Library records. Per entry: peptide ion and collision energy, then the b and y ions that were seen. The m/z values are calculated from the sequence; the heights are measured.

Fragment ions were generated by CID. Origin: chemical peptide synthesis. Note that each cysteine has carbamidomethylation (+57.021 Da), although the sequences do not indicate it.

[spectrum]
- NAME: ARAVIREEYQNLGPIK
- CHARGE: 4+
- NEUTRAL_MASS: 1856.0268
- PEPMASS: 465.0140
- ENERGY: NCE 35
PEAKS
147.113 = 0.038 y1
150.095 = 0.001 b3 2+
179.128 = 0.010 y3 2+
207.639 = 0.011 y4 2+
223.150 = 0.002 b6 3+
228.146 = 0.006 b2
256.171 = 0.004 b5 2+
260.197 = 0.011 y2
264.181 = 0.017 y5 2+
266.164 = 0.002 b7 3+
299.183 = 0.003 b3
309.179 = 0.001 b8 3+
321.203 = 0.026 y6 2+
334.222 = 0.020 b6 2+
357.250 = 0.112 y3
363.533 = 0.015 b9 3+
385.232 = 0.025 y7 2+
398.743 = 0.025 b7 2+
406.219 = 0.330 b10 3+
414.271 = 0.667 y4
449.574 = 0.038 y11 3+
481.928 = 0.410 b12 3+
487.268 = 0.004 y12 3+
511.335 = 0.004 b5
520.291 = 0.003 y13 3+
527.355 = 0.167 y5
531.285 = 0.002 y9 2+
533.286 = 0.039 b14 3+
543.970 = 0.007 y14 3+
544.796 = 0.154 b9 2+
570.981 = 0.070 b15 3+
608.825 = 0.204 b10 2+
641.398 = 0.154 y6
665.847 = 1.000 b11 2+
722.389 = 0.034 b12 2+
730.399 = 0.004 y12 2+
750.900 = 0.072 b13 2+
769.457 = 0.005 y7
796.479 = 0.001 b7
799.426 = 0.001 b14 2+
815.452 = 0.002 y14 2+
893.502 = 0.001 y15 2+
932.520 = 0.001 y8

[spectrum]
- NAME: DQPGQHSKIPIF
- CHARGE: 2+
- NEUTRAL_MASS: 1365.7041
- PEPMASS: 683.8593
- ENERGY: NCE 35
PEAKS
244.093 = 0.077 b2
279.170 = 0.026 y2
332.146 = 0.001 b6 2+
341.146 = 0.006 b3
375.662 = 0.008 b7 2+
376.223 = 0.474 y3
398.167 = 0.005 b4
421.250 = 0.002 y7 2+
485.279 = 0.006 y8 2+
489.307 = 0.075 y4
496.251 = 0.033 b9 2+
513.790 = 0.011 y9 2+
526.226 = 0.026 b5
544.778 = 0.099 b10 2+
562.317 = 1.000 y10 2+
601.320 = 0.538 b11 2+
617.402 = 0.444 y5
626.346 = 0.204 y11 2+
663.284 = 0.052 b6
704.434 = 0.049 y6
750.317 = 0.026 b7
841.493 = 0.082 y7
878.411 = 0.090 b8
969.552 = 0.009 y8
991.496 = 0.779 b9
1026.573 = 0.017 y9
1088.548 = 0.001 b10
1123.626 = 0.092 y10
1201.632 = 0.010 b11

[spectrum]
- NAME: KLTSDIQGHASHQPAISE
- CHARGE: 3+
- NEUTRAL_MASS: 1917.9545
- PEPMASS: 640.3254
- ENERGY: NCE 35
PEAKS
235.092 = 0.133 y2
242.186 = 0.009 b2
273.150 = 0.001 b5 2+
343.234 = 0.002 b3
348.177 = 0.022 y3
391.196 = 0.001 y7 2+
393.721 = 0.005 b7 2+
419.214 = 0.005 y4
422.232 = 0.003 b8 2+
430.266 = 0.002 b4
470.230 = 0.002 y9 2+
490.762 = 0.038 b9 2+
516.266 = 0.156 y5
526.280 = 0.037 b10 2+
538.760 = 0.007 y10 2+
545.293 = 0.037 b5
567.270 = 0.021 y11 2+
569.796 = 0.008 b11 2+
631.300 = 0.017 y12 2+
644.325 = 0.003 y6
658.377 = 0.010 b6
687.842 = 0.054 y13 2+
702.355 = 0.462 b13 2+
745.355 = 0.007 y14 2+
750.881 = 0.023 b14 2+
781.384 = 0.006 y7
786.400 = 0.397 b15 2+
786.436 = 0.397 b7
788.871 = 0.024 y15 2+
839.395 = 0.144 y16 2+
842.942 = 1.000 b16 2+
843.457 = 1.000 b8
868.416 = 0.028 y8
886.458 = 0.173 b17 2+
895.937 = 0.244 y17 2+
939.453 = 0.023 y9
980.516 = 0.003 b9
1051.553 = 0.004 b10
1076.512 = 0.002 y10
1133.533 = 0.004 y11
1138.585 = 0.003 b11
1261.592 = 0.001 y12
1275.644 = 0.007 b12
1374.676 = 0.001 y13
1403.703 = 0.004 b13

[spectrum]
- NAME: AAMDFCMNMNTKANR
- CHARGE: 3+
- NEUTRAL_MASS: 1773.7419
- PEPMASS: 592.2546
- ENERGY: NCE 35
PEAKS
175.119 = 0.073 y1
274.122 = 0.028 b3
289.162 = 0.006 y2
295.174 = 0.025 y5 2+
352.196 = 0.038 y6 2+
360.199 = 0.035 y3
389.149 = 0.085 b4
474.738 = 0.081 y8 2+
488.294 = 0.097 y4
536.217 = 0.109 b5
540.258 = 0.203 y9 2+
620.273 = 0.356 y10 2+
693.807 = 0.578 y11 2+
696.248 = 0.056 b6
703.385 = 0.037 y6
708.282 = 0.095 b12 2+
751.321 = 0.970 y12 2+
800.822 = 0.115 b14 2+
816.841 = 1.000 y13 2+
827.288 = 0.028 b7
834.425 = 0.009 y7
852.360 = 0.072 y14 2+
941.331 = 0.030 b8
948.468 = 0.006 y8
1072.372 = 0.003 b9
1079.508 = 0.002 y9
1186.415 = 0.001 b10
1287.463 = 0.005 b11

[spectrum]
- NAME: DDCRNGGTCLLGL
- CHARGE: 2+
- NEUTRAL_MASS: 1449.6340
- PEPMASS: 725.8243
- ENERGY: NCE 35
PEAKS
231.061 = 0.004 b2
302.207 = 0.053 y3
388.143 = 0.013 b7 2+
391.092 = 0.010 b3
415.292 = 0.041 y4
518.682 = 0.030 b9 2+
547.193 = 0.042 b4
575.224 = 0.252 b10 2+
575.322 = 0.252 y5
610.797 = 0.114 y11 2+
631.766 = 0.779 b11 2+
660.277 = 1.000 b12 2+
661.236 = 0.288 b5
676.370 = 0.064 y6
718.257 = 0.045 b6
733.391 = 0.011 y7
775.279 = 0.066 b7
790.413 = 0.039 y8
876.326 = 0.115 b8
904.456 = 0.033 y9
1036.357 = 0.073 b9
1060.557 = 0.024 y10
1149.441 = 0.184 b10
1220.587 = 0.003 y11
1262.525 = 0.041 b11
1319.547 = 0.009 b12
1335.614 = 0.001 y12

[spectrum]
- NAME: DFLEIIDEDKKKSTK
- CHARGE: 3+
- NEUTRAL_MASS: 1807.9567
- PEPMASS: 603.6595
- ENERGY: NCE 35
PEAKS
232.147 = 0.001 y4 2+
248.160 = 0.008 y2
263.103 = 0.181 b2
296.195 = 0.008 y5 2+
335.193 = 0.001 y3
360.242 = 0.054 y6 2+
376.187 = 0.073 b3
417.756 = 0.029 y7 2+
463.287 = 0.022 y4
482.277 = 0.066 y8 2+
505.229 = 0.074 b4
539.791 = 0.108 y9 2+
591.382 = 0.136 y5
596.333 = 0.163 y10 2+
618.313 = 0.057 b5
652.875 = 0.201 y11 2+
717.396 = 0.636 y12 2+
719.477 = 0.025 y6
731.397 = 0.096 b6
737.893 = 0.039 b12 2+
773.938 = 1.000 y13 2+
831.933 = 0.062 b14 2+
834.504 = 0.014 y7
846.424 = 0.023 b7
847.472 = 0.029 y14 2+
963.547 = 0.031 y8
975.467 = 0.007 b8
1078.574 = 0.025 y9
1090.494 = 0.003 b9
1191.658 = 0.001 y10
1218.589 = 0.001 b10

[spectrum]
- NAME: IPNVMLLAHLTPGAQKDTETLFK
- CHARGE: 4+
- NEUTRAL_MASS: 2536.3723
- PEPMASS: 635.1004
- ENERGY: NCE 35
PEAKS
204.136 = 0.002 y3 2+
211.144 = 0.028 b2
294.181 = 0.017 y2
319.181 = 0.003 y5 2+
325.187 = 0.008 b3
369.705 = 0.005 y6 2+
370.533 = 0.009 y9 3+
394.212 = 0.001 y10 3+
407.265 = 0.015 y3
413.219 = 0.006 y11 3+
424.255 = 0.028 b4
427.219 = 0.011 y7 2+
445.570 = 0.014 y12 3+
479.252 = 0.014 y13 3+
491.266 = 0.059 y8 2+
495.284 = 0.151 b9 2+
508.313 = 0.044 y4
516.947 = 0.019 y14 3+
551.826 = 0.077 b10 2+
555.295 = 0.053 y9 2+
555.296 = 0.053 b5
562.633 = 0.182 y15 3+
586.312 = 0.069 y16 3+
600.666 = 0.039 b17 3+
619.325 = 0.058 y11 2+
624.007 = 0.144 y17 3+
637.356 = 0.001 y5
661.702 = 0.107 y18 3+
667.851 = 0.387 y12 2+
668.380 = 0.387 b6
679.387 = 0.029 b13 2+
705.382 = 0.410 y19 3+
711.045 = 0.022 b20 3+
714.905 = 0.014 b14 2+
718.375 = 0.294 y13 2+
738.403 = 0.298 y6
738.405 = 0.298 y20 3+
748.740 = 0.021 b21 3+
774.917 = 0.276 y14 2+
776.419 = 1.000 y21 3+
778.935 = 0.050 b15 2+
781.464 = 0.071 b7
843.446 = 0.168 y15 2+
852.501 = 0.053 b8
853.430 = 0.147 y7
878.965 = 0.061 y16 2+
900.495 = 0.005 b17 2+
935.507 = 0.061 y17 2+
981.525 = 0.032 y8
989.560 = 0.023 b9
992.049 = 0.056 y18 2+
1015.541 = 0.005 b19 2+
1057.569 = 0.073 y19 2+
1066.064 = 0.005 b20 2+
1102.644 = 0.003 b10
1107.104 = 0.014 y20 2+
1109.584 = 0.004 y9
1122.606 = 0.006 b21 2+
1164.125 = 0.003 y21 2+
1180.621 = 0.002 y10
1203.692 = 0.024 b11
1334.695 = 0.012 y12
1357.766 = 0.001 b13
1428.803 = 0.001 b14
1435.743 = 0.005 y13